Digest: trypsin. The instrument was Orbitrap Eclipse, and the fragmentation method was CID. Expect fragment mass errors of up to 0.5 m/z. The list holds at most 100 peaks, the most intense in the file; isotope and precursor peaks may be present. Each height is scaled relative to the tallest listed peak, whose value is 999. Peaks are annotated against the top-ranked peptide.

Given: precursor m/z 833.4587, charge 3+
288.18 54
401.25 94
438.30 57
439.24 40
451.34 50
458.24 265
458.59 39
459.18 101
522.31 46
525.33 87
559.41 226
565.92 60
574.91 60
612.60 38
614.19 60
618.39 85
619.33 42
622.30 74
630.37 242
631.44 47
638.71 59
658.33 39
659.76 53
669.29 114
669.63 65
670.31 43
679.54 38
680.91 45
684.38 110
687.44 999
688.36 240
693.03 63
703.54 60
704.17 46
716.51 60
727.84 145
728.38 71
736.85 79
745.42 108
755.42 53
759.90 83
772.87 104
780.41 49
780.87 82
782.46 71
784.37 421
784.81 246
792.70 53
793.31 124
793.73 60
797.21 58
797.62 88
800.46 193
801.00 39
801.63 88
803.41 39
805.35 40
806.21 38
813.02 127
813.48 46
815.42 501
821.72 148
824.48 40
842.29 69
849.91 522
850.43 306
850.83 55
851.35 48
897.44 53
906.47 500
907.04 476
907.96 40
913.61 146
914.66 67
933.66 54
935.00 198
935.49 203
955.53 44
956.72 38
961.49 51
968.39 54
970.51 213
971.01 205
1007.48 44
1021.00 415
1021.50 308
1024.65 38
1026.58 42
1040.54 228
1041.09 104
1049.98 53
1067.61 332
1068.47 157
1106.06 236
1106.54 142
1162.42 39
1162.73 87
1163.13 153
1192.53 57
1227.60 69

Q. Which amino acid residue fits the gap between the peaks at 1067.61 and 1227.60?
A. Subtraction gives 159.99, which matches the residue mass of cysteine (C) with carbamidomethylation (160.03).

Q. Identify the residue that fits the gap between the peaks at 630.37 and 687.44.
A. Difference 57.07, in line with glycine (G) (residue mass 57.02).

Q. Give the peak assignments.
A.
y2	288.18
y3	401.25
y4	458.24
y5	559.41
y6	630.37
y7	687.44
y8	800.46
y9	913.61
y10	1026.58
y14^2+	716.51
b4	780.41
b7	1067.61
b8	1227.60
b11^2+	736.85
b12^2+	793.31
b13^2+	849.91
b14^2+	906.47
b15^2+	935.00
b16^2+	970.51
b17^2+	1021.00
b19^2+	1106.06
b20^2+	1162.73
y8-H2O	782.46
b10-H2O^2+	684.38
b11-H2O^2+	727.84
b12-H2O^2+	784.37
b18-H2O^2+	1040.54
y6 M+1	631.44
y7 M+1	688.36
y9 M+1	914.66
b7 M+1	1068.47

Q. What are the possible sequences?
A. (+304.21)-STWTTSVC(+57.02)TGSLILGATGLLR (99%)

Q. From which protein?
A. ThiJ/PfpI family protein (KY5_0869, A0A291Q318), residues 148 to 168.